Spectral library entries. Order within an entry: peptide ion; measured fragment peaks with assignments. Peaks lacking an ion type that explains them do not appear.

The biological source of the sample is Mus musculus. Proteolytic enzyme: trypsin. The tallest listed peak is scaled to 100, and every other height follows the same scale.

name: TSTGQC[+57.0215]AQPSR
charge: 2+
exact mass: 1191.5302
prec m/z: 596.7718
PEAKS
1004.456  40 = y9+, 903.407  63 = y8+, 846.387  36 = y7+, 718.328  76 = y6+, 558.302  46 = y5+
487.265  30 = y4+, 359.669  16 = y6++, 359.205  100 = y3+, 189.087  22 = b2+, 175.119  18 = y1+
END
Match confidence: very high, 99%

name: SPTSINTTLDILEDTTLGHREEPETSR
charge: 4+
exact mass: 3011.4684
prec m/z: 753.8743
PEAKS
1156.576  6 = y20++, 1143.583  8 = b11+, 1126.567  4 = b11-NH3+, 1125.583  5 = b11-H2O+, 1106.047  10 = y19++
1049.506  29 = y18++, 1040.498  4 = y18-H2O++, 1030.504  38 = b10+, 1012.500  6 = b10-H2O+, 991.992  16 = y17++
943.472  4 = y25+++, 935.451  72 = y16++, 926.444  5 = y16-H2O++, 878.907  100 = y15++, 869.904  16 = y15-H2O++
814.386  60 = y14++, 805.381  6 = y14-H2O++, 802.394  6 = b8+, 784.385  9 = b8-H2O+, 756.873  39 = y13++
706.350  16 = y12++, 701.341  5 = b7+, 683.338  6 = b7-H2O+, 655.824  10 = y11++, 624.305  6 = y16+++ M+1
623.968  4 = y16+++, 600.294  8 = b6+, 599.283  20 = y10++, 589.294  14 = y5+, 570.775  4 = y9++
486.257  6 = b5+, 468.245  10 = b5-H2O+, 458.261  4 = a5+, 373.171  5 = b4+, 363.200  6 = y3+
355.161  8 = b4-H2O+, 330.166  5 = TLD internal, 286.139  4 = b3+, 243.133  5 = LE internal, 229.118  9 = LD internal
216.098  5 = NT internal, 215.139  6 = TL internal, 201.123  9 = SI internal, 185.092  10 = b2+, 175.120  7 = y1+
173.128  4 = SI-CO internal, 157.097  11 = a2+, 110.072  4 = imm H, 102.055  4 = imm E
END
Match confidence: very high, 98%

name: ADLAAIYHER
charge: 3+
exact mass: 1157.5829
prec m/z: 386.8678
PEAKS
859.441  30 = y7+, 788.404  45 = y6+, 717.366  39 = y5+, 604.282  100 = y4+, 441.220  40 = y3+
430.224  17 = y7++, 424.194  5 = y3-NH3+, 394.706  20 = y6++, 371.191  6 = b4+, 359.187  20 = y5++
304.160  13 = y2+, 302.645  19 = y4++, 301.128  6 = YH internal, 300.155  18 = b3+, 256.165  22 = LAA internal
229.118  24 = DL internal, 221.113  10 = y3++, 201.123  58 = DL-CO internal, 187.071  26 = b2+, 185.128  34 = LA internal
175.119  40 = y1+, 159.076  31 = a2+, 157.133  45 = LA-CO internal, 143.081  8 = AA internal, 136.076  23 = imm Y
115.087  19 = AA-CO internal, 110.071  14 = imm H
END
Match confidence: very high, 99%

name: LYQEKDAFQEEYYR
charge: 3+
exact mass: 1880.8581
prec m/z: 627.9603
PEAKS
1220.527  13 = y9+, 1105.488  13 = y8+, 1034.455  15 = y7+, 887.389  22 = y6+, 870.366  13 = y6-NH3+
848.412  7 = b7+, 794.853  28 = y12-NH3++, 794.357  20 = y12-H2O++, 759.328  42 = y5+, 741.317  6 = y5-H2O+
674.808  9 = y10++, 630.286  26 = y4+, 501.245  22 = y3+, 435.193  7 = y6-H2O++, 338.181  11 = y2+
292.128  7 = YQ internal, 277.154  11 = b2+, 258.107  6 = QE internal, 249.159  60 = a2+, 240.097  7 = QE-H2O internal
175.119  30 = y1+, 136.076  100 = imm Y, 120.081  49 = imm F, 102.055  6 = imm E, 101.071  38 = imm Q
END
Match confidence: very high, 99%